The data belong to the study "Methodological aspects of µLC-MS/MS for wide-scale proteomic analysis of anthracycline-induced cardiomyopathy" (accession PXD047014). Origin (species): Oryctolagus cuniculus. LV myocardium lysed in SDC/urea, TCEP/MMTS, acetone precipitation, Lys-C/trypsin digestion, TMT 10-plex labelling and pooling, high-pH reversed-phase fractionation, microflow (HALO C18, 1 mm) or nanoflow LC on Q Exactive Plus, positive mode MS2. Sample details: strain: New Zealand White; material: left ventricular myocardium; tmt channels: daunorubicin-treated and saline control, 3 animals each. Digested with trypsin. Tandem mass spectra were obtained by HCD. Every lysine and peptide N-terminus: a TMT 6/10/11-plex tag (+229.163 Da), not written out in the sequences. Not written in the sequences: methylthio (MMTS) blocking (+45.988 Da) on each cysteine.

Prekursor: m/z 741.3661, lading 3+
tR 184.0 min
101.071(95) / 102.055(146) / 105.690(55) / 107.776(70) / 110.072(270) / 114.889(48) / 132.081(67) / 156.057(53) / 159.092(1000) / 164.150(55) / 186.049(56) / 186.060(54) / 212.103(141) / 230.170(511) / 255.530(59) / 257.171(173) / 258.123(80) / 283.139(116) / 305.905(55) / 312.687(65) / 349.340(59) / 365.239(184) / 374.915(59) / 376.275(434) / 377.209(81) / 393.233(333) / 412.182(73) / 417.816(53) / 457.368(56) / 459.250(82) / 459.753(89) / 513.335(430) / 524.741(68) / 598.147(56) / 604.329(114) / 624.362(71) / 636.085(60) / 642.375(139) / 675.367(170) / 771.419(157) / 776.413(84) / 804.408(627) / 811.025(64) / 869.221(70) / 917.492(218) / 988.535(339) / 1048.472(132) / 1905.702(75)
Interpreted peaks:
376.275,y1
513.335,y2
257.171,y2 2+
642.375,y3
771.419,y4
1048.472,y6
524.741,y6 2+
393.233,b1
604.329,b3
675.367,b4
804.408,b5
917.492,b6
988.535,b7
624.362,y3-H2O
312.687,y3-H2O 2+
377.209,y4-H2O 2+
365.239,a1
776.413,a5
212.103,int(PN)
258.123,int(AW)
283.139,int(PNA)
412.182,int(PNAE)
101.071,imm Q
102.055,imm E
110.072,imm H
159.092,imm W
230.170,cleaved tag
Call: YPNAELAWCQEEHK
Assignment confidence: 99%
Not ruled out: none found
Matched intensity: 83%
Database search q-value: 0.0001
Organism: Oryctolagus cuniculus
Measured neutral mass: 2221.076 Da
Order not fixed by the main ion series: P2-N3, C9-Q10